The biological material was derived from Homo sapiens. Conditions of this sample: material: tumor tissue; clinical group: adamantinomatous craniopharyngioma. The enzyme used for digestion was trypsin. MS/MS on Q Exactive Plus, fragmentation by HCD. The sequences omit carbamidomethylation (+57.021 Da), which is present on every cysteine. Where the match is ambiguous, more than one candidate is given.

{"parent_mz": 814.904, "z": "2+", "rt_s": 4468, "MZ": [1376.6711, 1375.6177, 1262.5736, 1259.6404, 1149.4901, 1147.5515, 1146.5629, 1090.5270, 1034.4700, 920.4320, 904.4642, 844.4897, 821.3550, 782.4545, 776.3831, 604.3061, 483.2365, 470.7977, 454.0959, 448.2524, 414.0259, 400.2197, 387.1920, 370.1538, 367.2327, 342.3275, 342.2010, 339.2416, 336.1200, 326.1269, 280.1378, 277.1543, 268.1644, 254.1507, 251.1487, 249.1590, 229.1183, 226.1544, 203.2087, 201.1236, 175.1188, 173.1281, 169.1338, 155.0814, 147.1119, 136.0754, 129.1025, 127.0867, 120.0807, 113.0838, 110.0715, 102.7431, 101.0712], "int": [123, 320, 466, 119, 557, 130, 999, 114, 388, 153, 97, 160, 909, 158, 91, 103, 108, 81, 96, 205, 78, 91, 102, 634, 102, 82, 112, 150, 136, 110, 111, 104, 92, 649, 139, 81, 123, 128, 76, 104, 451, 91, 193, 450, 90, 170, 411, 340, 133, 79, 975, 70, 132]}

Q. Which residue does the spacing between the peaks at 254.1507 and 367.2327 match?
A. Here the gap is 113.0820, a match for leucine or isoleucine (L/I) with its residue mass of 113.0841.

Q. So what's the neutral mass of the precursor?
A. The m/z less the proton mass (1.00728), all multiplied by 2, is 1627.793 Da.

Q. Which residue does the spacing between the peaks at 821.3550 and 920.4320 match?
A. The two peaks differ by 99.0770; this matches valine (V), residue mass 99.0684.

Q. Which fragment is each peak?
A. 175.12 [y1], 604.31 [y6], 821.36 [y8], 920.43 [y9], 1034.47 [y10], 1149.49 [y11], 1262.57 [y12], 155.08 [b2], 254.15 [b3], 367.23 [b4], 127.09 [a2], 226.15 [a3], 339.24 [a4], 342.20 [LLD internal]

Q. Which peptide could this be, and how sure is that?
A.
* GPVLLDNVGCAGTEAR (confident)

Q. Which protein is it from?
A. Scavenger receptor cysteine-rich domain-containing group B protein (SSC4D, Q8WTU2), residues 404 to 419.

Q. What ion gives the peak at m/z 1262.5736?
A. Ion y12 is the peak at m/z 1262.5736: the last 12 residues (LDNVGCAGTEAR), charge 1+.

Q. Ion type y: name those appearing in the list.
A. y1, y6, y8, y9, y10, y11 and y12.

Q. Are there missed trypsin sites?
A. No, none.